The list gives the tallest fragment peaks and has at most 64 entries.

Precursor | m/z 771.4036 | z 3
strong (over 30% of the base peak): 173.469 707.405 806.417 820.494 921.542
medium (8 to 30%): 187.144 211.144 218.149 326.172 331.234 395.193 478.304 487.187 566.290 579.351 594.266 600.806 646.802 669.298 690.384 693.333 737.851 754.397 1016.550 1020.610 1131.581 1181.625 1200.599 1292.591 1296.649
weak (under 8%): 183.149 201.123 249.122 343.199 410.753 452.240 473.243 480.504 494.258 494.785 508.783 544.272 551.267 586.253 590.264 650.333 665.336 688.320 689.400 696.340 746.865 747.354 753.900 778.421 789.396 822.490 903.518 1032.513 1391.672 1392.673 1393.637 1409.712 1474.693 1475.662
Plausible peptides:
- VGADNHVLPLDC(+58.01)VTLQTFLAK: very strong
Matched intensity: 81% | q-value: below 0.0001 | Order not shown by the fragments: V1-H6, A20-K21
What each peak is: 183.149 [LP-CO internal] | 201.123 [y2-NH3] | 211.144 [LP internal] | 218.149 [y2] | 249.122 [TF internal] | 326.172 [PLD internal] | 331.234 [y3] | 343.199 [TLQ internal] | 395.193 [b8-NH3++] | 410.753 [y7++] | 452.240 [b9++] | 478.304 [y4] | 487.187 [PLDC(+58.01) internal] | 508.783 [b10++] | 566.290 [b11++] | 579.351 [y5] | 586.253 [PLDC(+58.01)V internal] | 594.266 [b6] | 646.802 [b12++] | 665.336 [a7] | 689.400 [y6-H2O] | 690.384 [y6-NH3] | 693.333 [b7] | 696.340 [b13++] | 707.405 [y6] | 737.851 [b14-H2O++] | 746.865 [b14++] | 753.900 [y13++] | 778.421 [a8] | 789.396 [b8-NH3] | 806.417 [b8] | 820.494 [y7] | 903.518 [y8-H2O] | 921.542 [y8] | 1016.550 [b10] | 1020.610 [y9] | 1131.581 [b11] | 1181.625 [y10] | 1292.591 [b12] | 1296.649 [y11] | 1391.672 [b13] | 1392.673 [b13 isotope] | 1409.712 [y12] | 1474.693 [b14-H2O] | 1475.662 [b14-NH3]

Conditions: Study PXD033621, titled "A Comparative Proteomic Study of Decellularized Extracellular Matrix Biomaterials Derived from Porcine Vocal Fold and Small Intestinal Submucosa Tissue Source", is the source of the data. The biological source of the sample is Sus scrofa. The protease used was trypsin. Spectrometer: Orbitrap Fusion.